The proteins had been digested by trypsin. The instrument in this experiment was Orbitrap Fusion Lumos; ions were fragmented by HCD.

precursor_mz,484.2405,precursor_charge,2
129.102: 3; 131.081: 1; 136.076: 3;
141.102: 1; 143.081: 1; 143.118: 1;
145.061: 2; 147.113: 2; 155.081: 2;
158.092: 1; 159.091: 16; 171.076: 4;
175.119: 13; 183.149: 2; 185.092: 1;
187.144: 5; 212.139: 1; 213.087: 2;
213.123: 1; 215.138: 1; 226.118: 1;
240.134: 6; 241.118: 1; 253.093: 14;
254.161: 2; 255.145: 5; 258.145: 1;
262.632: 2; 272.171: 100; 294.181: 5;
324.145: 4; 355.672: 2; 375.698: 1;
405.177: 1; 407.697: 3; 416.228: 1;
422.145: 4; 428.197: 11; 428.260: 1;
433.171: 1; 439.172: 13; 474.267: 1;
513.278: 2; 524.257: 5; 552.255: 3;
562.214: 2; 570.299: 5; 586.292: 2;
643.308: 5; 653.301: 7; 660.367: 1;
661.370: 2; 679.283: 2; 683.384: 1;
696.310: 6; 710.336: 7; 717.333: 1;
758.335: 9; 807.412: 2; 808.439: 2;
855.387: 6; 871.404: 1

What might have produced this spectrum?
(+43.01)-TLWHDPR
Match confidence: probable

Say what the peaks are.
175.119 = y1; 272.171 = y2; 524.257 = y4; 262.632 = y4^2; 710.336 = y5; 355.672 = y5^2; 145.061 = b1; 258.145 = b2; 696.310 = b5; 158.092 = y1-NH3; 254.161 = y2-H2O; 255.145 = y2-NH3; 240.134 = b2-H2O; 416.228 = a3; 185.092 = internal DP-CO; 213.087 = internal DP; 253.093 = internal HD; 324.145 = internal WH; 439.172 = internal WHD; 552.255 = internal LWHD; 159.091 = Imm-W

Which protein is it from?
Thrombospondin-1 (THBS1, P07996), residues 1092 to 1098; number of other genes with the same peptide: 1.

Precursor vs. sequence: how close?
The deviation from the calculated m/z of 484.2409 is -0.7 ppm.

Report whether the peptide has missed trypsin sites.
Missed sites: 0.